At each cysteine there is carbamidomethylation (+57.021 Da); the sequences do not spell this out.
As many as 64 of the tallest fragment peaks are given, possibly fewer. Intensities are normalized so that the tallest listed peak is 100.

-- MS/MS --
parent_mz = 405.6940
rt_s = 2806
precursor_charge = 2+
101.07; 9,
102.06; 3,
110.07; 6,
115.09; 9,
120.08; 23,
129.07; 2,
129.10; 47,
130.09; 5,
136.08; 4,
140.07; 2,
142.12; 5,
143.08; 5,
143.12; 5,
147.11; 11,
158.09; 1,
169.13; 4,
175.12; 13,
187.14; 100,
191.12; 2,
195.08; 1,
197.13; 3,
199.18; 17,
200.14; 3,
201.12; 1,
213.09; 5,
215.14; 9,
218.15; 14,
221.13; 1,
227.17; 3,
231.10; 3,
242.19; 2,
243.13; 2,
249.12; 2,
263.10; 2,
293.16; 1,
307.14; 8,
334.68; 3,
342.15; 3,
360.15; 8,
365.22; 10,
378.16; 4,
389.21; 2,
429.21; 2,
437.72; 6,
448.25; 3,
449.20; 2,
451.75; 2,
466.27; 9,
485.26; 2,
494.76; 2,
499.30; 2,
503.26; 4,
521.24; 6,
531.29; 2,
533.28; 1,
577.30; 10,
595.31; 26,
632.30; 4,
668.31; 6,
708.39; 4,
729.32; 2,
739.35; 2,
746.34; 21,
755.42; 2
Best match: AAFDVCK (confidence 0.99)
Intensity explained: 25%
Order taken from the database: D4-V5
Assignments: [(147.11, "y1"), (307.14, "y2"), (521.24, "y4"), (668.31, "y5"), (739.35, "y6"), (143.08, "b2"), (129.10, "y1-H2O"), (130.09, "y1-NH3"), (115.09, "a2"), (120.08, "imm F")]
Likely also present: TIETFAK, charge 2, m/z 405.22; its peaks: b2 215.14, y2 218.15, y3 365.22, y4 466.27, y5 595.31, y6 708.39

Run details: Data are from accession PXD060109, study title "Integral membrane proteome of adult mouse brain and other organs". The sample is from Mus musculus. Recorded for this sample: genotype: wild type; material: forebrain; extract: integral membrane fraction (carbonate-extracted); time: adult. Digestion protease: trypsin.